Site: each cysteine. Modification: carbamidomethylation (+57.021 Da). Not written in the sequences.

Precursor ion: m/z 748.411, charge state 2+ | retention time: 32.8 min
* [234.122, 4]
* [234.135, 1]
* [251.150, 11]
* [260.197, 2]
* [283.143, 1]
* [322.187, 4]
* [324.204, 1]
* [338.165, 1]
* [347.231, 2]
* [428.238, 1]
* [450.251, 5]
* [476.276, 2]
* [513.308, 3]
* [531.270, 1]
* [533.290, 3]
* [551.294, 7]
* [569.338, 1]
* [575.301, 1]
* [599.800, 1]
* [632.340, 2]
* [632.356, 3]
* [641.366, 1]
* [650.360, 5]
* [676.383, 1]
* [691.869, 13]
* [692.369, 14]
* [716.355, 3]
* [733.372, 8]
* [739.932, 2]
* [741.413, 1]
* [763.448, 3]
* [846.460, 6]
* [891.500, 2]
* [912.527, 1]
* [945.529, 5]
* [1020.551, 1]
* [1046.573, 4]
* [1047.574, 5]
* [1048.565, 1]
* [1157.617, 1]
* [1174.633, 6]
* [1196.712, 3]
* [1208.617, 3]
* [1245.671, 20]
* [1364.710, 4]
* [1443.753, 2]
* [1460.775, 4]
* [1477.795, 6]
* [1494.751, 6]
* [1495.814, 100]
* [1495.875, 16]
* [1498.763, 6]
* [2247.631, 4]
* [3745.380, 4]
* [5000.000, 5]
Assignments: 1495.814 -> precursor; 1245.671 -> y11; 692.369 -> y12 2+ isotope; 691.869 -> y12 2+; 251.150 -> b2; 733.372 -> y6; 551.294 -> b5; 846.460 -> y7; 1174.633 -> y10; 945.529 -> y8; 1047.574 -> y9 isotope; 650.360 -> b6; 450.251 -> b4; 1046.573 -> y9; 322.187 -> b3; 1364.710 -> y12-H2O; 763.448 -> b7; 632.356 -> b6-H2O; 716.355 -> y6-NH3; 533.290 -> b5-H2O; 891.500 -> b8; 260.197 -> y2; 476.276 -> y4; 347.231 -> y3; 575.301 -> b10 2+; 1020.551 -> b9; 1157.617 -> y10-NH3
Putative peptide: LHAQTVLQEESLK - 99%
Modified residues: none | Elemental formula: C65H110N18O22 | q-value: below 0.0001 | Precursor neutral mass: 1494.807 Da

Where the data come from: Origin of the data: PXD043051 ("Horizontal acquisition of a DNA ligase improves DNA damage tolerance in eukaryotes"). This sample is of Adineta vaga origin. The sample: material: whole animal soluble protein extract. The proteins underwent trypsin digestion. The spectra were recorded on timsTOF Pro.